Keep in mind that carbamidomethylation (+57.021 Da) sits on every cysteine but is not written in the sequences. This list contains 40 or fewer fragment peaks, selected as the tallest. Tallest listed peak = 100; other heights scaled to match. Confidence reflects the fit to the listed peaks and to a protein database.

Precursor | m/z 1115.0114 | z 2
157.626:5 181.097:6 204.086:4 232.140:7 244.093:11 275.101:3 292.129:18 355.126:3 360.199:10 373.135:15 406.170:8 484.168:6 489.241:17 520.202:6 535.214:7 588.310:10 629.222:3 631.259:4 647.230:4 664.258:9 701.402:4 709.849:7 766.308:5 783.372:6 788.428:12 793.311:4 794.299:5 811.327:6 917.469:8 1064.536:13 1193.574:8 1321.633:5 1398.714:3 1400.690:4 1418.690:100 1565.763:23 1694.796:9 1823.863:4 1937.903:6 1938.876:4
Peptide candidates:
* YQNEEFPQEFESLVEQGR | very strong
Mods: none | Molecular formula: C98H141N25O35 | Precursor mass error: +2.7 ppm | Share of listed intensity explained: 87% | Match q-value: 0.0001 | From protein: Uncharacterized protein (PSYICH_LOCUS1702, A0A9P0CBI3) | Residues whose order the peaks leave open: Y1-Q2, S12-L13, G17-R18
Matched peaks:
232.140 y(2)
244.093 int. NE
275.101 b(2)-NH3
292.129 b(2)
355.126 int. NEE-H2O
360.199 y(3)
373.135 int. NEE
406.170 b(3)
489.241 y(4)
520.202 int. NEEF
535.214 b(4)
588.310 y(5)
647.230 b(5)-NH3
664.258 b(5)
709.849 y(12)(2+)
788.428 y(7)
793.311 b(6)-H2O
794.299 b(6)-NH3
811.327 b(6)
917.469 y(8)
1064.536 y(9)
1193.574 y(10)
1321.633 y(11)
1400.690 y(12)-H2O
1418.690 y(12)
1565.763 y(13)
1694.796 y(14)
1823.863 y(15)
1937.903 y(16)

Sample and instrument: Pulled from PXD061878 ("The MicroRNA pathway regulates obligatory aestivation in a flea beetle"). The sample under study is from Psylliodes chrysocephalus. Digestion protease: trypsin. Acquired on Q Exactive with HCD.